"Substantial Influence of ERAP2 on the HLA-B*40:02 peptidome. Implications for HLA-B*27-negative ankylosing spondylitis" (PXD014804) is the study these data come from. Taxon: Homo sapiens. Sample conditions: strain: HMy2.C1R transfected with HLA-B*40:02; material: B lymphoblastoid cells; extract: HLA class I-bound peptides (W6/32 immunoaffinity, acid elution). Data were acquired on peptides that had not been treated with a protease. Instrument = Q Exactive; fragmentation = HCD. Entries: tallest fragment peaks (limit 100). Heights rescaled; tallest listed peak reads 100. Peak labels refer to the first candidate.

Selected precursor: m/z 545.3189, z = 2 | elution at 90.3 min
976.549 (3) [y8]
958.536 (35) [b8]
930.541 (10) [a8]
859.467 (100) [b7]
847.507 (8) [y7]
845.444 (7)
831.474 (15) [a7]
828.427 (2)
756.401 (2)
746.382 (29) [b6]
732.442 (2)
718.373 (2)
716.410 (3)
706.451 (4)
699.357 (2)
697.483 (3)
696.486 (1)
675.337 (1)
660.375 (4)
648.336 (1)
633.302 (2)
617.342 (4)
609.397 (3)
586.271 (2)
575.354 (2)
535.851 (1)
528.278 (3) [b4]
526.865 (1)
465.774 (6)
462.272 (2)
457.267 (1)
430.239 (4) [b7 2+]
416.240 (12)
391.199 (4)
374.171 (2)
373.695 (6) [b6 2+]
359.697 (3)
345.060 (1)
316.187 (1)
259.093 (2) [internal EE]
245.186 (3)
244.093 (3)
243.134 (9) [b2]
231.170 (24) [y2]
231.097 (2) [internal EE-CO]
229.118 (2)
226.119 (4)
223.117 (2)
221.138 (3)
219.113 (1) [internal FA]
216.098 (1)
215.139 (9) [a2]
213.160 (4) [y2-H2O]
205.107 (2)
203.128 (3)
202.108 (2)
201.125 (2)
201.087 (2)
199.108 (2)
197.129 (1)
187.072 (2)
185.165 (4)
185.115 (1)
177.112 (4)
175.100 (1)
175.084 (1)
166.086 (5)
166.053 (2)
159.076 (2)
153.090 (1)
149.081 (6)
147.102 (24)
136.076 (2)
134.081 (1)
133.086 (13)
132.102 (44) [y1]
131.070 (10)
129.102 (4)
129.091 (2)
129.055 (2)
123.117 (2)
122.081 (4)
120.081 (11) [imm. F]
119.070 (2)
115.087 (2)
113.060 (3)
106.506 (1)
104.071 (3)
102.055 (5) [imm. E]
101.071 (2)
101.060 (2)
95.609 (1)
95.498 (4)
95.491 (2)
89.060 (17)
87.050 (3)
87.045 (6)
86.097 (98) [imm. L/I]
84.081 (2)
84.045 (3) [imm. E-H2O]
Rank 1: LEERFALVL - 60%; alternatively LEERFAIVL - 35%
Leucine and isoleucine cannot be told apart here.
Precursor neutral mass: 1088.623 Da